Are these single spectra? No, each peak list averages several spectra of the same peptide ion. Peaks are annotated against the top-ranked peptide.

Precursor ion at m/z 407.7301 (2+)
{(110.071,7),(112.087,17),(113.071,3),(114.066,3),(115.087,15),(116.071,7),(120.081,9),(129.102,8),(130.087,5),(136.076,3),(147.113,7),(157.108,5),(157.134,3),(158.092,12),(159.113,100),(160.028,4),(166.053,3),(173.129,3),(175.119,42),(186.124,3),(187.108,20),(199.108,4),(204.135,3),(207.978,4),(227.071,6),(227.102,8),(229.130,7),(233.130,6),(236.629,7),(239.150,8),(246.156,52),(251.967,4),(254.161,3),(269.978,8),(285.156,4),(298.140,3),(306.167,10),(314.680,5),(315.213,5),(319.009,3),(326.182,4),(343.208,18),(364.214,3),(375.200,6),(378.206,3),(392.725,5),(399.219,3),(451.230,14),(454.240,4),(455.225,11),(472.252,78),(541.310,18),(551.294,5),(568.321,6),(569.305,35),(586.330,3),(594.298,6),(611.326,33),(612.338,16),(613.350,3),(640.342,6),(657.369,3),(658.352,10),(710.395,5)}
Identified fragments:
175.119  y1 +R
246.156  y2 +A
375.200  y3 +E
472.252  y4 +P
236.629  y4^2+
314.680  y5^2+ +R
364.214  y6^2+ +V
187.108  b2 +SV
343.208  b3 +R
569.305  b5 +PE
285.156  b5^2+
640.342  b6 +A
157.108  y1-H2O
158.092  y1-NH3
229.130  y2-NH3
454.240  y4-H2O
455.225  y4-NH3
611.326  y5-NH3
306.167  y5-NH3^2+
710.395  y6-NH3
326.182  b3-NH3
551.294  b5-H2O
159.113  a2
315.213  a3
541.310  a5
612.338  a6
399.219  prec-NH3^2+
199.108  PE-CO internal
227.102  PE internal
254.161  RP internal
298.140  PEA internal
112.087  imm R-NH3
613.350  a6 iso1
Proposed peptide: SVRPEAR (almost certain)
Matched intensity: 76% | Bonds covered: 6 of 6 | Protein: Transcription termination/antitermination protein NusA (nusA, P0AFF6) | Species: Escherichia coli | Stretches of unproven order: none

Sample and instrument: Sample from Escherichia coli. Precursors were fragmented using HCD.